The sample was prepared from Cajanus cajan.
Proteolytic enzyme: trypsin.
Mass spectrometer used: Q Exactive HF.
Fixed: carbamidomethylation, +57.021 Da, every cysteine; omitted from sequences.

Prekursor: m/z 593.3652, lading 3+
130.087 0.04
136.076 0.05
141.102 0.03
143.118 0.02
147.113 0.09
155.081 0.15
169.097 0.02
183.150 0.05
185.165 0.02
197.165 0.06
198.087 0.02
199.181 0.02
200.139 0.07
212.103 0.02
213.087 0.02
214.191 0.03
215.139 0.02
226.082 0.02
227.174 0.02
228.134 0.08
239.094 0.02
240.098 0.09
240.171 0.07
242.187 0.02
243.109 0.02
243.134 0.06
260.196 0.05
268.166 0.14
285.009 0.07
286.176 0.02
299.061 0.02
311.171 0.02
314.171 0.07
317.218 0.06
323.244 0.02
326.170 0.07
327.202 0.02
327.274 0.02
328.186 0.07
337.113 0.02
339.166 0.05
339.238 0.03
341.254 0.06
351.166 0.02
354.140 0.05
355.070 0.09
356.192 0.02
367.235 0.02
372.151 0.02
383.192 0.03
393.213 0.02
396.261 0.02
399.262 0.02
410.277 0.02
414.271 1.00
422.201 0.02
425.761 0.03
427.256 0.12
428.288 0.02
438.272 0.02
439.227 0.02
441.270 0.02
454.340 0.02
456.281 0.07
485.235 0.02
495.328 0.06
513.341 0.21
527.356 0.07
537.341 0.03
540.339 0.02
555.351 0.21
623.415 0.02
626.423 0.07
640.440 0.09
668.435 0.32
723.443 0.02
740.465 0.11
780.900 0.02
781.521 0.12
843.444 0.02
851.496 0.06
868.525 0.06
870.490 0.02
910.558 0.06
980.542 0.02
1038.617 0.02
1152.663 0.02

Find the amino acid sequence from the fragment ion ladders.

The neutral mass calculated from the precursor m/z 593.3652 and charge 3+ is 1777.074 Da.

y series, read from the C-terminus, beginning at water plus a proton (19.018):
y1 147.113: +128.095 = K
y2 260.196: +113.083 = L/I
y3 317.218: +57.022 = G
y4 414.271: +97.053 = P
y5 513.341: +99.070 = V
y6 626.423: +113.082 = L/I
y7 740.465: +114.042 = N
y8 868.525: +128.060 = Q
From the end of the y ladder to the whole peptide (MH+): 909.56 = a gap that this step does not resolve

Starting from a proton (1.007), the b series reads from the N-terminus:
b2 242.187: +241.180 = a gap (could be K + L/I, in either order)
b3 341.254: +99.067 = V
b4 456.281: +115.027 = D
b5 555.351: +99.070 = V
b6 668.435: +113.084 = L/I
b7 781.521: +113.086 = L/I
b8 910.558: +129.037 = E
b9 1038.617: +128.059 = Q
b10 1152.663: +114.046 = N

These singly charged ions give only part of the sequence: [241.180 Da]VDVLLEQNLVPGLK. L = Leu or Ile.

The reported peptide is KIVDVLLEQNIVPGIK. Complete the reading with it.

241.180: KI, 241.179 by calculation
Peptide mass: 1777.071 Da (calculated).

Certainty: 0.99
Fragment ions: 147.113 y1+ | 260.196 y2+ | 317.218 y3+ | 414.271 y4+ | 513.341 y5+ | 626.423 y6+ | 740.465 y7+ | 868.525 y8+ | 242.187 b2+ | 341.254 b3+ | 456.281 b4+ | 555.351 b5+ | 668.435 b6+ | 781.521 b7+ | 910.558 b8+ | 1038.617 b9+ | 1152.663 b10+ | 130.087 y1-NH3+ | 396.261 y4-H2O+ | 723.443 y7-NH3+ | 851.496 y8-NH3+ | 980.542 y9-NH3+ | 323.244 b3-H2O+ | 438.272 b4-H2O+ | 537.341 b5-H2O+ | 214.191 a2+ | 428.288 a4+ | 527.356 a5+ | 640.440 a6+ | 155.081 int. PG | 199.181 int. LL-CO | 200.139 int. NI-CO | 215.139 int. LE-CO | 227.174 int. LL | 228.134 int. NI | 243.109 int. QN | 243.134 int. LE | 268.166 int. PGI | 314.171 int. VDV | 327.202 int. NIV | 328.186 int. IVD | 354.140 int. EQN-H2O | 356.192 int. QNI | 367.235 int. IVPG | 372.151 int. EQN | 427.256 int. IVDV | 441.270 int. DVLL | 485.235 int. LEQN